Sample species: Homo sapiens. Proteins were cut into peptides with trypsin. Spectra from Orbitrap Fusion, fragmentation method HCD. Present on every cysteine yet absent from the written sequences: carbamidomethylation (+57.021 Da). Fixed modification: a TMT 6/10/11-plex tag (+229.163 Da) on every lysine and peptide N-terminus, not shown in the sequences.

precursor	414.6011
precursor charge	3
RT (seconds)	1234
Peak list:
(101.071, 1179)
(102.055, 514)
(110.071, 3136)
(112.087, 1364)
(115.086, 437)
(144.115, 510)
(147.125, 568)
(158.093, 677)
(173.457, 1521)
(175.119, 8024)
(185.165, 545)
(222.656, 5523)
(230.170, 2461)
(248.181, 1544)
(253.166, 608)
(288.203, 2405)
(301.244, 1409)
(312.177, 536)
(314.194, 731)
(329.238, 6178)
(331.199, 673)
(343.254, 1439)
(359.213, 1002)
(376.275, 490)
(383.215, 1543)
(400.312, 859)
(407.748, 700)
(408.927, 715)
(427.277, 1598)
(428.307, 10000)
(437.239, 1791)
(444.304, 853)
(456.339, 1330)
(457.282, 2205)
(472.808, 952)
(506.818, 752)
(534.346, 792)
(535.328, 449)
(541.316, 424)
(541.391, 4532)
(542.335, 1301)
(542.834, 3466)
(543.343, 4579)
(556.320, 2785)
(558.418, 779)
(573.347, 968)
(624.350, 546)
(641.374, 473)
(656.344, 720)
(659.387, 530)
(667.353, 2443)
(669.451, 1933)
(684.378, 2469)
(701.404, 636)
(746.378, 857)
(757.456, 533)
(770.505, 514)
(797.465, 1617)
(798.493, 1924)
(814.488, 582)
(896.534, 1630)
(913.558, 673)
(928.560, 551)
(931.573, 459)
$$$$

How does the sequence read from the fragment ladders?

The precursor, m/z 414.6011 with charge state 3+, has neutral mass 1240.781 Da.

Reading the y ions from the C-terminus, with water plus a proton (19.018) as the start:
y1 175.119: +156.101 = R
y3 444.304: +269.185 = perhaps L/I + R (order unknown)
y4 573.347: +129.043 = E
y5 701.404: +128.057 = Q
y6 814.488: +113.084 = L/I
y7 913.558: +99.070 = V
How far from the last y ion to MH+? 328.23 = V with the terminal +229.16

Here is the b series, read from the N-terminus and starting from a proton (1.007):
b1 329.238: +328.231 = V with the terminal +229.16
b2 428.307: +99.069 = V
b3 541.391: +113.084 = L/I
b4 669.451: +128.060 = Q
b5 798.493: +129.042 = E
Delta (MH+ - H2O - last b): 425.29 = residues not identified by this step

So far the sequence reads VVLQE<gap 269.185>R, with masses in place of the unread parts. Mass does not tell L from I, so L stands for either.

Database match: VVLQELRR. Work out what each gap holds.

269.185 Da is LR, whose residues add up to 269.185.
Its calculated mass is 1240.782 Da, and the precursor gives 1240.781.

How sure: 99%
Marked peaks: {"101.071": "imm Q", "102.055": "imm E", "112.087": "imm R-NH3", "158.093": "y1-NH3", "175.119": "y1", "222.656": "y3²⁺", "230.170": "intact tag", "301.244": "a1", "314.194": "y2-NH3", "329.238": "b1", "400.312": "a2", "407.748": "y6²⁺", "408.927": "precursor-NH3³⁺", "427.277": "y3-NH3", "428.307": "b2", "444.304": "y3", "457.282": "y7²⁺", "534.346": "b7²⁺", "541.391": "b3", "556.320": "y4-NH3", "573.347": "y4", "669.451": "b4", "684.378": "y5-NH3", "701.404": "y5", "797.465": "y6-NH3", "798.493": "b5", "814.488": "y6", "896.534": "y7-NH3", "913.558": "y7"}